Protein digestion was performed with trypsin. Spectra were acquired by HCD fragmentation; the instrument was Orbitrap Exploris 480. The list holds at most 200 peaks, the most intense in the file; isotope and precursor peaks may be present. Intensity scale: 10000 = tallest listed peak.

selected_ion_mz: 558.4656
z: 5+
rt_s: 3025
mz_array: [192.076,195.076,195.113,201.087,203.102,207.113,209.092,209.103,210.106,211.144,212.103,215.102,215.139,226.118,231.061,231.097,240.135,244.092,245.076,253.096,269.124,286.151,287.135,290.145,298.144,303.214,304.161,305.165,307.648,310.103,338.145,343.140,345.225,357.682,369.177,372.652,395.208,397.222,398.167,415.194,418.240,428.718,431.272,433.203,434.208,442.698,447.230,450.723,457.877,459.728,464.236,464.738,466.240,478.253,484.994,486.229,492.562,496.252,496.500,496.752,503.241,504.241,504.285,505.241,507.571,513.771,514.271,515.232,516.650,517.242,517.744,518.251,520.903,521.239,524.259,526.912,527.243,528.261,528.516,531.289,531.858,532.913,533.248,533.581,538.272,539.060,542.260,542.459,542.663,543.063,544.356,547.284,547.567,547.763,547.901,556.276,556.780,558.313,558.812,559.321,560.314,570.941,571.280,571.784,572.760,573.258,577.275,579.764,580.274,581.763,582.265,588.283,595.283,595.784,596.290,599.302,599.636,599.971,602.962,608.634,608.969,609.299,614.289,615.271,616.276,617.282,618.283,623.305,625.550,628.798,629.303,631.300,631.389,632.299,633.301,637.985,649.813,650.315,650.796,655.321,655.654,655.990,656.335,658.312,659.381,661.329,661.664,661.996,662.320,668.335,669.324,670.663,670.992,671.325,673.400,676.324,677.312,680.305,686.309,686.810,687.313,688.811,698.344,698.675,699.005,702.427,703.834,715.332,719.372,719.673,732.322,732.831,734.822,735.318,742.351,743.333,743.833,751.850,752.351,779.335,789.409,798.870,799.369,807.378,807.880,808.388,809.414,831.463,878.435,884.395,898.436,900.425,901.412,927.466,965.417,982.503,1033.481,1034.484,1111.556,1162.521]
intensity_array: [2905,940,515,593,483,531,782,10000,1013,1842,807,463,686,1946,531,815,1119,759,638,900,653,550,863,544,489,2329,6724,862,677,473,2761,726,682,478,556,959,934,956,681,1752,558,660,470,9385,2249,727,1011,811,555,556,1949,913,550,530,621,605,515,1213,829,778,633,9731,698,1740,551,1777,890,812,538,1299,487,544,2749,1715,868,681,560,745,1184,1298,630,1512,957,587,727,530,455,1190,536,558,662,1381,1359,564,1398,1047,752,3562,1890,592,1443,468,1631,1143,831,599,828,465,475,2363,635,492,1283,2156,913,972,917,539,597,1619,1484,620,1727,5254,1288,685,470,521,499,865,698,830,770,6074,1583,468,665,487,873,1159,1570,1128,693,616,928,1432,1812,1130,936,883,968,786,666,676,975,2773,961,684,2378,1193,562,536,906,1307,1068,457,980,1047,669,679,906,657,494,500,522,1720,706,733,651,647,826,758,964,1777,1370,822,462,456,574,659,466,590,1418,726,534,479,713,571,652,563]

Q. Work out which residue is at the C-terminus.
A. R (arginine).

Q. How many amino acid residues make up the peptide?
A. The peptide is 23 residues long.

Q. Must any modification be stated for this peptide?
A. Yes, it carries oxidation on M18.

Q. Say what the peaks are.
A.
internal-AE 201.087
b2 209.103
b2 M+1 210.106
internal-PI 211.144
internal-VD 215.102
internal-DD 231.061
y2-H2O 286.151
y2-NH3 287.135
b5++ 298.144
y2 304.161
y2 M+1 305.165
y5-H2O++ 307.648
b3 338.145
internal-PIW 397.222
y3-H2O 415.194
y3 433.203
y3 M+1 434.208
b12+++ 457.877
b8++ 464.236
b8++ M+1 464.738
b4 466.240
y4-H2O 486.229
y4 504.241
y4 M+1 505.241
b9++ 513.771
b9++ M+1 514.271
y9-CH4SO++ 556.276
y9-CH4SO++ M+1 556.780
b15+++ 570.941
b10++ 571.280
b10++ M+1 571.784
b5-H2O 577.275
y9-NH3++ 579.764
y9++ 588.283
b5 595.283
b5 M+1 596.290
b16+++ 608.634
b16+++ M+1 608.969
b16+++ M+2 609.299
y5-H2O 614.289
y5-NH3 615.271
y5-NH3 M+1 616.276
y5-NH3 M+2 617.282
y5-NH3 M+3 618.283
b11++ 628.798
b11++ M+1 629.303
y5 632.299
y5 M+1 633.301
b17+++ 670.663
b17+++ M+1 670.992
b17+++ M+2 671.325
b12-H2O++ 677.312
b12++ 686.309
b12++ M+1 686.810
b12++ M+2 687.313
y6-CH4SO 715.332
b18+++ 719.673
b13-NH3++ 734.822
b13-NH3++ M+1 735.318
b6 742.351
b13++ 743.333
b13++ M+1 743.833
y6 779.335
b14-NH3++ 798.870
b7 799.369
b14++ 807.378
b14++ M+1 807.880
b14++ M+2 808.388
y7-CH4SO 901.412
b8 927.466
y7 965.417
y9-CH4SO 1111.556

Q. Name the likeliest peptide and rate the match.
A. AHEKEFGKVDDDNKPIWM[+15.9949]QAEER - 95%
Probably co-isolated: NPSDVEDELEEDKR/3 at m/z 558.92, with b2 212.103, y2 303.214, y3 418.240, y4 547.284, y5 676.324, y6 789.409, y8 1033.481, y9 1162.521